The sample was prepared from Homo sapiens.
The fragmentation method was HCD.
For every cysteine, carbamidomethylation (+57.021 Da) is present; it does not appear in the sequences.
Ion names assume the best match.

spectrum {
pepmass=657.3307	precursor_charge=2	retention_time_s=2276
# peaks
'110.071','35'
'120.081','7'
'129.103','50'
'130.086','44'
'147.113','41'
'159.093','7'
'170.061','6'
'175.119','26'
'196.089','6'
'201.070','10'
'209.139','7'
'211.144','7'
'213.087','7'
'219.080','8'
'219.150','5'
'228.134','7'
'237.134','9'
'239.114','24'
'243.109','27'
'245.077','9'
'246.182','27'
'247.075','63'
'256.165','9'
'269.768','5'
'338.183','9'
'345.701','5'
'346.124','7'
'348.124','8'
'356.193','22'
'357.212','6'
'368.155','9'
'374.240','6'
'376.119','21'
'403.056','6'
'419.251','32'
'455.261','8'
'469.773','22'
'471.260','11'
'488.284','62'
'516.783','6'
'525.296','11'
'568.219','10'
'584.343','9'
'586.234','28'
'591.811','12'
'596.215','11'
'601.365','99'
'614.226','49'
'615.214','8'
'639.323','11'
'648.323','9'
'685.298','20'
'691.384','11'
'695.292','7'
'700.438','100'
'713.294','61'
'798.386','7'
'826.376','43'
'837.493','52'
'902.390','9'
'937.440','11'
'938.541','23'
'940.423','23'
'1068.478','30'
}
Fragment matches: 110.071: imm. H, 129.103: y1-18, 130.086: y1-17, 147.113: y1, 209.139: int(HV-28), 219.080: a2, 228.134: int(IN), 237.134: int(HV), 239.114: int(TH), 243.109: int(NQ), 245.077: int(DE), 246.182: y2, 247.075: b2, 338.183: int(THV), 346.124: int(DET), 348.124: a3, 356.193: int(INQ), 357.212: y3-17, 368.155: int(ETH), 374.240: y3, 376.119: b3, 419.251: y7^2+, 455.261: int(VINQ), 469.773: y8^2+, 471.260: y4-17, 488.284: y4, 525.296: y9-18^2+, 584.343: y5-17, 586.234: a5, 591.811: y10^2+, 596.215: b5-18, 601.365: y5, 614.226: b5, 648.323: prec-18^2+, 685.298: a6, 700.438: y6, 713.294: b6, 798.386: a7, 826.376: b7, 837.493: y7, 938.541: y8, 940.423: b8, 1068.478: b9
Candidates, best first:
  MDETHVINQVK (near certain, 99%)
Modified residues: none
Chemical formula: C55H92N16O19S
Calculated monoisotopic mass: 1312.6445 Da
Taxon: Homo sapiens